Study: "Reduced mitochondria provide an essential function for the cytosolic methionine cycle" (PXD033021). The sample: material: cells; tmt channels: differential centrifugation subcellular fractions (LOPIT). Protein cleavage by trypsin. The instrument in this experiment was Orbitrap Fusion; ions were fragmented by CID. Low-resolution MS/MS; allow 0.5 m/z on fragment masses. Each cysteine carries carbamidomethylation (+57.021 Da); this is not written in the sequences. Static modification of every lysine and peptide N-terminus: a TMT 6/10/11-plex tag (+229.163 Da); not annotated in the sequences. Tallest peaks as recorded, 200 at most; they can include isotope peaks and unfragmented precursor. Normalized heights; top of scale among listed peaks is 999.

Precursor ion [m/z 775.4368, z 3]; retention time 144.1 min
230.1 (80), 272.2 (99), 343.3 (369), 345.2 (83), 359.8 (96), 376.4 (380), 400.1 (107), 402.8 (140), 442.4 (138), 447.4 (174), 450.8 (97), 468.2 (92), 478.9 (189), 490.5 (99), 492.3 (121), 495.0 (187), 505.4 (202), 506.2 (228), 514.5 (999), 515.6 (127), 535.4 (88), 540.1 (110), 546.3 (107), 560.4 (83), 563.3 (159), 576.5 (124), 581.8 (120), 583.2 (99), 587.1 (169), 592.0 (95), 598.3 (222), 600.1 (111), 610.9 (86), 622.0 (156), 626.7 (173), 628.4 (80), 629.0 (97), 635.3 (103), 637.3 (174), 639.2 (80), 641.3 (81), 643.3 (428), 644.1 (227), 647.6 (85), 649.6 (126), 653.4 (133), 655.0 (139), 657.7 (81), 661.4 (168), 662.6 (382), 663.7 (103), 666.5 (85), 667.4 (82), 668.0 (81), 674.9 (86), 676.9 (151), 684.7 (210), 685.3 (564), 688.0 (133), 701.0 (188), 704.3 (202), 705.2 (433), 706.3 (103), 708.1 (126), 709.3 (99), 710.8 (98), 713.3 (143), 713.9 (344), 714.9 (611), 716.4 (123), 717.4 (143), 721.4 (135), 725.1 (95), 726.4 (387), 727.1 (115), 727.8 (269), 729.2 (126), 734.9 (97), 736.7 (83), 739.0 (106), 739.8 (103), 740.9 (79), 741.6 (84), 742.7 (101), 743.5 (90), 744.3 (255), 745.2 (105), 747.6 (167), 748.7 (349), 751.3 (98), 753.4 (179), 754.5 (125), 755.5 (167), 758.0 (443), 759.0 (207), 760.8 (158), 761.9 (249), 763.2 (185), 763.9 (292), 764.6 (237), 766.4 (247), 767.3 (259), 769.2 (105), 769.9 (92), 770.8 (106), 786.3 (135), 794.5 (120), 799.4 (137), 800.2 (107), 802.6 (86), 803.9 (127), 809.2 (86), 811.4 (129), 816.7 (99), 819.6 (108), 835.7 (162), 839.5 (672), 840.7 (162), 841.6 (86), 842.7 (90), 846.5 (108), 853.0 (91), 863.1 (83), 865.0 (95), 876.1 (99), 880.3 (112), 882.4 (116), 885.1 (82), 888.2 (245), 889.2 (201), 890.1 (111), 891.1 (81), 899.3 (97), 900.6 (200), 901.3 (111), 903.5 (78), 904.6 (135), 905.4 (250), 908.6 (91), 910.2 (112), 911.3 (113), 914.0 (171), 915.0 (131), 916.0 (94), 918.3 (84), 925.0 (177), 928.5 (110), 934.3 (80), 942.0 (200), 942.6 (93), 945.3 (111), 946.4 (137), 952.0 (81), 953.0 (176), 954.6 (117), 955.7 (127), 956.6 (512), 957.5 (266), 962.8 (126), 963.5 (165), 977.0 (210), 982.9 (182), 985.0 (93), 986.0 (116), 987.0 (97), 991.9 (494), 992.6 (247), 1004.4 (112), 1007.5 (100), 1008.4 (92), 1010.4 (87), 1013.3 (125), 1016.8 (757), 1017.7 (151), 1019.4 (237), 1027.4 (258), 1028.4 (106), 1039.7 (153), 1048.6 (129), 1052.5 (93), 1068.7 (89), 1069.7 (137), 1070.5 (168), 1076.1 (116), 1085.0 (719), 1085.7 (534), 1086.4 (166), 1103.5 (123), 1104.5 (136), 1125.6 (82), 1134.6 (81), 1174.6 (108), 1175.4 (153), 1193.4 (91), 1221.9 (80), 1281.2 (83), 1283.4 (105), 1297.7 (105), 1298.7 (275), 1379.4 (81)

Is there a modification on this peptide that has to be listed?
No, nothing to report.

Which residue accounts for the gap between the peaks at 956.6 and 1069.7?
The spacing of 113.1 matches leucine or isoleucine (L/I), whose residue mass is 113.1.

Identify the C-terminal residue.
Arginine, written R.

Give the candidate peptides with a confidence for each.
{"IVGVENDLIDQLWATRPR": 0.98}

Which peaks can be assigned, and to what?
272.2 (y2+); 343.3 (b1+); 442.4 (b2+); 514.5 (y8++); 592.0 (b9++); 598.3 (b4+); 649.6 (b10++); 685.3 (y11++); 863.1 (b13++); 942.0 (y16++); 956.6 (b7+); 957.5 (b7+ isotope); 991.9 (y17++); 1069.7 (b8+); 1297.7 (b10+)

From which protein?
Xaa-Pro aminopeptidase 1 (PAPYR_6459, A0ABQ8UF95), residues 130 to 147.